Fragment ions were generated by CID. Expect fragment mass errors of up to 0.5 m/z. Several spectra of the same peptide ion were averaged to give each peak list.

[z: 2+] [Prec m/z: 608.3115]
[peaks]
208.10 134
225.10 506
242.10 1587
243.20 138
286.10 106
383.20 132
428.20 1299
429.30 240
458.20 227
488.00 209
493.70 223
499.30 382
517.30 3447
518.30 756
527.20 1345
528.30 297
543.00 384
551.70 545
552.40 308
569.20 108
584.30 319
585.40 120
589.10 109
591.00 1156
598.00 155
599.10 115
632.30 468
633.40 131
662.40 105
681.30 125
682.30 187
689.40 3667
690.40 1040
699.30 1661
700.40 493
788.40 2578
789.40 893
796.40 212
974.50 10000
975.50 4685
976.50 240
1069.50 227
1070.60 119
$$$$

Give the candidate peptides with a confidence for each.
IQWVGDPSWK 0.99

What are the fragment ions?
y4 at 517.30, y5 at 632.30, y6 at 689.40, y7 at 788.40, y8 at 974.50, y8^2 at 488.00, y9^2 at 551.70, b2 at 242.10, b3 at 428.20, b4 at 527.20, b5 at 584.30, b6 at 699.30, b7 at 796.40, b9 at 1069.50, b2-NH3 at 225.10, b6-H2O at 681.30, b6-NH3 at 682.30, b3+i at 429.30, y4+i at 518.30, b4+i at 528.30, b5+i at 585.40, y5+i at 633.40, y6+i at 690.40, b6+i at 700.40, y7+i at 789.40, y8+i at 975.50, b9+i at 1070.60

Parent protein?
Myelin protein P0 (Mpz, P06907), residues 99 to 108.

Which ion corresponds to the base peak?
m/z 974.50, ion y8, the last 8 residues (WVGDPSWK), charge 1+.

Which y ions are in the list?
y4, y5, y6, y7, y8 and y9.